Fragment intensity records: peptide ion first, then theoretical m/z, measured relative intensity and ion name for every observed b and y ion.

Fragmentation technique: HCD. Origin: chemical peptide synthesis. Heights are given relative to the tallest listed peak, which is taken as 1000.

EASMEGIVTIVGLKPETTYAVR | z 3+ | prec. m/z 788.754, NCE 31
(1646.948,20) [y(15)]
(1547.879,80) [y(14)]
(1446.832,50) [y(13)]
(1333.747,290) [y(12)]
(1234.679,460) [y(11)]
(1177.658,100) [y(10)]
(1118.106,10) [y(21)++]
(1082.588,150) [y(20)++]
(1064.573,270) [y(9)]
(1039.072,110) [y(19)++]
(973.552,380) [y(18)++]
(936.479,1000) [y(8)]
(909.030,670) [y(17)++]
(880.519,130) [y(16)++]
(839.426,30) [y(7)]
(823.977,540) [y(15)++]
(774.443,360) [y(14)++]
(723.919,130) [y(13)++]
(710.383,70) [y(6)]
(667.377,190) [y(12)++]
(617.843,120) [y(11)++]
(609.336,30) [y(5)]
(605.224,10) [b(6)]
(548.202,20) [b(5)]
(532.790,90) [y(9)++]
(508.288,20) [y(4)]
(468.743,50) [y(8)++]
(419.159,40) [b(4)]
(345.224,20) [y(3)]
(288.119,230) [b(3)]
(201.087,190) [b(2)]
(175.119,100) [y(1)]

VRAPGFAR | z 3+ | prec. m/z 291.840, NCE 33
(547.299,113) [y(5)]
(481.288,408) [b(5)]
(450.246,732) [y(4)]
(393.224,394) [y(3)]
(387.722,99) [y(7)++]
(327.214,817) [b(3)]
(274.153,42) [y(5)++]
(256.177,845) [b(2)]
(246.156,1000) [y(2)]
(175.119,817) [y(1)]

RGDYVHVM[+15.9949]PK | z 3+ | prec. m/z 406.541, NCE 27
(827.416,40) [b(7)]
(728.347,110) [b(6)]
(726.397,10) [y(6)]
(627.328,400) [y(5)]
(591.289,950) [b(5)]
(536.256,20) [b(9)++]
(531.258,20) [y(9)++]
(492.220,1000) [b(4)]
(490.269,450) [y(4)]
(487.729,540) [b(8)++]
(445.234,100) [y(7)++]
(414.212,490) [b(7)++]
(391.201,190) [y(3)]
(364.677,860) [b(6)++]
(363.702,40) [y(6)++]
(329.157,600) [b(3)]
(314.168,610) [y(5)++]
(244.166,400) [y(2)]
(147.113,90) [y(1)]

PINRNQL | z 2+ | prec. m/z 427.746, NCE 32
(757.432,680) [y(6)]
(723.390,60) [b(6)]
(644.347,1000) [y(5)]
(595.331,90) [b(5)]
(530.305,60) [y(4)]
(481.288,20) [b(4)]
(374.203,10) [y(3)]
(362.198,50) [b(6)++]
(325.187,20) [b(3)]
(298.169,30) [b(5)++]
(211.144,90) [b(2)]
(132.102,60) [y(1)]

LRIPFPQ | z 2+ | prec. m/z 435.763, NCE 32
(627.398,1000) [b(5)]
(480.329,30) [b(4)]
(391.198,10) [y(3)]
(383.277,220) [b(3)]
(270.192,130) [b(2)]
(244.129,890) [y(2)]
(240.668,30) [b(4)++]
(147.076,260) [y(1)]

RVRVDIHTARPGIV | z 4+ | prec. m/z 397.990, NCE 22
(713.430,70) [y(7)]
(612.383,60) [y(6)]
(541.346,30) [y(5)]
(491.292,1000) [b(13)+++]
(482.290,510) [y(9)++]
(453.597,200) [b(12)+++]
(438.762,250) [b(7)++]
(425.748,20) [y(8)++]
(402.239,90) [b(10)+++]
(385.245,30) [y(4)]
(370.232,60) [b(6)++]
(357.219,110) [y(7)++]
(326.526,50) [b(8)+++]
(313.690,300) [b(5)++]
(292.844,100) [b(7)+++]
(118.086,210) [y(1)]

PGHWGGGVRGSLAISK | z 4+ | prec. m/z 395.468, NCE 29
(644.362,340) [y(13)++]
(616.818,1000) [b(13)++]
(581.299,910) [b(12)++]
(551.322,640) [y(12)++]
(524.757,550) [b(11)++]
(522.812,310) [y(11)++]
(494.604,160) [y(15)+++]
(478.220,120) [b(4)]
(475.597,40) [y(14)+++]
(418.266,140) [y(4)]
(350.174,100) [b(11)+++]
(347.229,140) [y(3)]
(325.146,20) [b(7)++]
(292.140,700) [b(3)]
(268.124,110) [b(5)++]
(239.614,130) [b(4)++]
(234.145,940) [y(2)]
(155.081,90) [b(2)]
(147.113,670) [y(1)]
(146.574,80) [b(3)++]

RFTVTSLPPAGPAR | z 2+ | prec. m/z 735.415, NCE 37
(1313.721,400) [y(13)]
(1295.711,70) [b(13)]
(1166.653,290) [y(12)]
(1127.621,230) [b(11)]
(1070.599,190) [b(10)]
(1065.605,200) [y(11)]
(966.537,450) [y(10)]
(865.489,240) [y(9)]
(805.457,770) [b(7)]
(778.457,330) [y(8)]
(692.373,310) [b(6)]
(665.373,1000) [y(7)]
(648.359,700) [b(13)++]
(605.341,270) [b(5)]
(568.320,120) [y(6)]
(400.230,90) [y(4)]
(175.119,940) [y(1)]

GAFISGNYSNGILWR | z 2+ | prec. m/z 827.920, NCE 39
(1379.707,90) [y(12)]
(1266.623,800) [y(11)]
(1179.591,310) [y(10)]
(1122.569,120) [y(9)]
(1008.526,130) [y(8)]
(845.463,280) [y(7)]
(758.431,80) [y(6)]
(644.388,130) [y(5)]
(474.282,190) [y(3)]
(423.235,80) [y(7)++]
(361.198,170) [y(2)]
(276.134,430) [b(3)]
(175.119,1000) [y(1)]
(129.066,70) [b(2)]

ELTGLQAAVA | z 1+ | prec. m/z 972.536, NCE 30
(883.488,302) [b(9)]
(784.420,830) [b(8)]
(713.383,830) [b(7)]
(642.346,585) [b(6)]
(514.287,773) [b(5)]
(401.203,1000) [b(4)]
(344.182,208) [b(3)]
(243.134,358) [b(2)]

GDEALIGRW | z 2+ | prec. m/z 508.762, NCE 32
(844.468,100) [y(7)]
(715.425,740) [y(6)]
(644.388,740) [y(5)]
(531.304,1000) [y(4)]
(486.219,110) [b(5)]
(418.220,780) [y(3)]
(373.135,270) [b(4)]
(302.098,430) [b(3)]
(205.097,270) [y(1)]
(173.056,200) [b(2)]